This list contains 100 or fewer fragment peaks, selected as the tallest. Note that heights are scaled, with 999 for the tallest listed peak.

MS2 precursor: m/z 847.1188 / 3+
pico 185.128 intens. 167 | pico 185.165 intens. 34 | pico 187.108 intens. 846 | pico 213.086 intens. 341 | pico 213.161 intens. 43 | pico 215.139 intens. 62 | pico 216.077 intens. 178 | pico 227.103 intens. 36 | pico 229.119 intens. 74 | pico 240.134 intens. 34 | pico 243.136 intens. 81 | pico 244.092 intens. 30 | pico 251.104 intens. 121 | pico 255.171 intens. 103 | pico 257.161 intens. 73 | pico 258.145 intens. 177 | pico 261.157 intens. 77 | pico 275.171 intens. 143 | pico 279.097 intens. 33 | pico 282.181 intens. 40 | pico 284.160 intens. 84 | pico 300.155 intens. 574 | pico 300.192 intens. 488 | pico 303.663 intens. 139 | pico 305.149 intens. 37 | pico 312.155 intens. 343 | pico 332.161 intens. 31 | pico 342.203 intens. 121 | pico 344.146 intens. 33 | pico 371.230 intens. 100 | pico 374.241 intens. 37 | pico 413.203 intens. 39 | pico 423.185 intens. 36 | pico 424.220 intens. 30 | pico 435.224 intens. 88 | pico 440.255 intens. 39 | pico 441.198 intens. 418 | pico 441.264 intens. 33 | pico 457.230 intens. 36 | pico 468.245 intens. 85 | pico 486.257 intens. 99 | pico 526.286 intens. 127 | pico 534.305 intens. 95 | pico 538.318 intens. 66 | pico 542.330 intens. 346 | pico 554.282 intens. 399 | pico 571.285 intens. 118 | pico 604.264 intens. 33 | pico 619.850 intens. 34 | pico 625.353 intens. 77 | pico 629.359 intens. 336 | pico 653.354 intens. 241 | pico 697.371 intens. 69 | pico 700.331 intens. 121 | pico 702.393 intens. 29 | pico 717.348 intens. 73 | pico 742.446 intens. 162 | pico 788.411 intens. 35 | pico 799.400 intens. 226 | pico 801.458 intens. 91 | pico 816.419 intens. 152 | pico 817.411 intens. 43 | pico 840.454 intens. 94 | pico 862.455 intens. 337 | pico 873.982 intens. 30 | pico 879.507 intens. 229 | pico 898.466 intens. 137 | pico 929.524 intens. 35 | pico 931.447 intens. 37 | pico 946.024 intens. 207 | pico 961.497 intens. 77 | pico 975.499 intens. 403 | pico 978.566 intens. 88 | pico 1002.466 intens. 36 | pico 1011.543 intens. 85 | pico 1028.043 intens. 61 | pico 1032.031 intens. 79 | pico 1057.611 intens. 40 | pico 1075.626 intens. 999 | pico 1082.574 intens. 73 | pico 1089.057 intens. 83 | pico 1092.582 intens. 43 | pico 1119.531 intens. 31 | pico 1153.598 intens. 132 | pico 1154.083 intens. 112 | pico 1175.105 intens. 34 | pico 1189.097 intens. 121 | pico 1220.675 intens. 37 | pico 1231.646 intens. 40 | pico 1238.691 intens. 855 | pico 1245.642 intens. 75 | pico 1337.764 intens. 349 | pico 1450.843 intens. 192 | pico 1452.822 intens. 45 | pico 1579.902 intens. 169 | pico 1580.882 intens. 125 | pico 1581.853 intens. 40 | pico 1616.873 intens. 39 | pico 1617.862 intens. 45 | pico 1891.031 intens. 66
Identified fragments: 185.128 -> int LA, 185.165 -> int VL-CO, 187.108 -> b2, 213.086 -> int PD, 213.161 -> int VL, 215.139 -> int EL-CO, 229.119 -> int VE, 243.136 -> int EL, 251.104 -> int DY-CO, 257.161 -> y2-H2O, 258.145 -> y2-NH3, 275.171 -> y2, 279.097 -> int DY, 282.181 -> b3-H2O, 300.155 -> int LAD, 300.192 -> b3, 312.155 -> int PDV, 342.203 -> int VEL, 344.146 -> int DVE, 371.230 -> b4, 374.241 -> y3, 440.255 -> y8++, 441.198 -> int PDVE, 457.230 -> int DVEL, 468.245 -> b5-H2O, 486.257 -> b5, 534.305 -> int PVHLS, 538.318 -> y10++, 542.330 -> y5, 554.282 -> int PDVEL, 619.850 -> y11++, 629.359 -> y6, 653.354 -> int PDVELV, 742.446 -> y7, 879.507 -> y8, 946.024 -> y17++, 978.566 -> y9, 1057.611 -> y10-H2O, 1075.626 -> y10, 1220.675 -> y11-H2O, 1238.691 -> y11, 1337.764 -> y12, 1450.843 -> y13, 1579.902 -> y14, 1891.031 -> y17
Likeliest peptide: SVLADYPDVELVYPVHLSPAVQK
Chance of being right: 0.99
Elemental formula: C118H183N27O35; Mass error: -1.0 ppm; Share of listed intensity explained: 67%; Backbone bonds with an ion: 17 of 22; Protein: UDP-N-acetylglucosamine 2-epimerase (non-hydrolyzing) (wecB, A0AAX1K319); Neutral mass: 2538.335 Da

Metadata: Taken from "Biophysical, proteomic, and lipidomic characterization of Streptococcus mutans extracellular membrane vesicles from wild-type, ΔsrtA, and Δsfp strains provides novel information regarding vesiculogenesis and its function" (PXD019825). Sample from Streptococcus mutans serotype C. Peptides were generated by digestion with trypsin. Instrument | Q Exactive HF.